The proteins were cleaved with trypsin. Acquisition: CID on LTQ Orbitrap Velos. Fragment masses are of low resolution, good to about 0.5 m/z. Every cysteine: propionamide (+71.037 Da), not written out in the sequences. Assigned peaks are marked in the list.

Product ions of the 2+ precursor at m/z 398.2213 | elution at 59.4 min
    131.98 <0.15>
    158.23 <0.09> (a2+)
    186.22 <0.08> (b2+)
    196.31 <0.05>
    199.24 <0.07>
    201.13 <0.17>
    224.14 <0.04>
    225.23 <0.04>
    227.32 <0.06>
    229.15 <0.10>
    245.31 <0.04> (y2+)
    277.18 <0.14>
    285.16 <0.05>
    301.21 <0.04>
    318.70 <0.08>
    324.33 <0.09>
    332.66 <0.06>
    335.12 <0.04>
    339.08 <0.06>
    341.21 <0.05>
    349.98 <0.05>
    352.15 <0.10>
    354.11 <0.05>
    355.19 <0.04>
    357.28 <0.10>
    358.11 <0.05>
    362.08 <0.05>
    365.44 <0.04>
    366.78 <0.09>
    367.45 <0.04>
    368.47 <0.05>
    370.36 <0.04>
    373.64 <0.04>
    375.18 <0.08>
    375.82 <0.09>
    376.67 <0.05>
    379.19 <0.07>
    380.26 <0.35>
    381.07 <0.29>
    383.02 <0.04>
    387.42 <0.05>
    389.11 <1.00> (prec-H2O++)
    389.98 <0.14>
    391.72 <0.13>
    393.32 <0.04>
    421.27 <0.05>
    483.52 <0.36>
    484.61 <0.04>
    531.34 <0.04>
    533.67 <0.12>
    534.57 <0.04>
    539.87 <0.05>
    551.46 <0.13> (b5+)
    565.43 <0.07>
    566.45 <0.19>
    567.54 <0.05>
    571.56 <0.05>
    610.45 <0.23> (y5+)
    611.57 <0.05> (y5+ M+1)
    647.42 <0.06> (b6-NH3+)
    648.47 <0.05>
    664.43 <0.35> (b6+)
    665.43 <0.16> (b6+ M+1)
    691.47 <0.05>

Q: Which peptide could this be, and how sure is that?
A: NAIHDIL
Confidence in the match: 0.85

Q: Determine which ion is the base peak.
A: The ion observed at m/z 389.11 is prec-H2O++. It represents the whole peptide after loss of water.

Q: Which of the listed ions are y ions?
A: y2 and y5.

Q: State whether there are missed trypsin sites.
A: No site was missed.